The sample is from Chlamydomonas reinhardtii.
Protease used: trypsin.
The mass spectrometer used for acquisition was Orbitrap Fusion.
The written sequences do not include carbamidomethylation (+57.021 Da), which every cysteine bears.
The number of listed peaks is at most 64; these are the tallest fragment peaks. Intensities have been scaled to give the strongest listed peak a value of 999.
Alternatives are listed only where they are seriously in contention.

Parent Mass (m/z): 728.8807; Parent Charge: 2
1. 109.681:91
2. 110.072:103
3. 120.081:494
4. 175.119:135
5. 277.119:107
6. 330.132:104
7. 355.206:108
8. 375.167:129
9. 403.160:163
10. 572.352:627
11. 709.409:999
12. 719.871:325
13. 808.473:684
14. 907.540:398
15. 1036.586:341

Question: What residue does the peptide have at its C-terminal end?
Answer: R (arginine).

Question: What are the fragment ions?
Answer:
| m/z | ion |
|---|---|
| 175.119 | y1 +R |
| 572.352 | y5 |
| 709.409 | y6 +H |
| 355.206 | y6^2 |
| 808.473 | y7 +V |
| 907.540 | y8 +V |
| 1036.586 | y9 +E |
| 403.160 | b4-H2O |
| 719.871 | p-H2O^2 |
| 277.119 | internal FE |
| 110.072 | imm H |
| 120.081 | imm F |

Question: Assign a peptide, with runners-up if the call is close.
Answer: ESGFEVVHGLLNR, almost certain, 99%

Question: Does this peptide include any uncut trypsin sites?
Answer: Zero missed sites.

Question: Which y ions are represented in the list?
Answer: y1, y5, y6, y7, y8 and y9.

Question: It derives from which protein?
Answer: phenylalanine--tRNA ligase (CHLRE_13g603900v5, A0A2K3D1B0), residues 518 to 530.

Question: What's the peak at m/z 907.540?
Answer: Ion y8 is the peak at m/z 907.540: the last 8 residues (VVHGLLNR), charge 1+.